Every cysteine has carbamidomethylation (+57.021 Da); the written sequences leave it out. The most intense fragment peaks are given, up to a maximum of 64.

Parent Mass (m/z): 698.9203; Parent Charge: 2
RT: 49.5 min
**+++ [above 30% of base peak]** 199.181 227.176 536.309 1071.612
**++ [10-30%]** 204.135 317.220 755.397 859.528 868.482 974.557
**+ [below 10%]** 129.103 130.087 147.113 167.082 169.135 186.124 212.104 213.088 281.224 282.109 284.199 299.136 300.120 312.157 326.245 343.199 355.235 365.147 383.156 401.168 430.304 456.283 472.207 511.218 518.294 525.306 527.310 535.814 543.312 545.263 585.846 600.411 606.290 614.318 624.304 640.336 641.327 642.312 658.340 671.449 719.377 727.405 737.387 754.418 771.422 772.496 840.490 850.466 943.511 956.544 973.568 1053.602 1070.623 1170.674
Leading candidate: IIVPN[+0.9840]STAGLIIGK - 0.45; or LIVPN[+0.9840]STAGLIIGK - 0.45
Neutral mass: 1395.826 Da
Peaks accounted for (first sequence): y1 (147.11) | y2 (204.14) | y3 (317.22) | y4 (430.30) | y6 (600.41) | y7 (671.45) | y8 (772.50) | y9 (859.53) | y10 (974.56) | y11 (1071.61) | y11²⁺ (536.31) | y12 (1170.67) | y12²⁺ (585.85) | b2 (227.18) | b3 (326.25) | y1-H2O (129.10) | y1-NH3 (130.09) | y2-H2O (186.12) | y10-H2O (956.54) | y11-H2O (1053.60) | a2 (199.18) | int. PN[+0.9840] (213.09) | int. PN[+0.9840]S-H2O (282.11) | int. GLI (284.20) | int. PN[+0.9840]S (300.12) | int. VPN[+0.9840] (312.16) | int. TAGL (343.20) | int. AGLI (355.24) | int. PN[+0.9840]ST (401.17) | int. PN[+0.9840]STA (472.21)

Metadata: This sample is of Homo sapiens origin. Peptides were produced with trypsin as the protease. Fragmentation was done with HCD.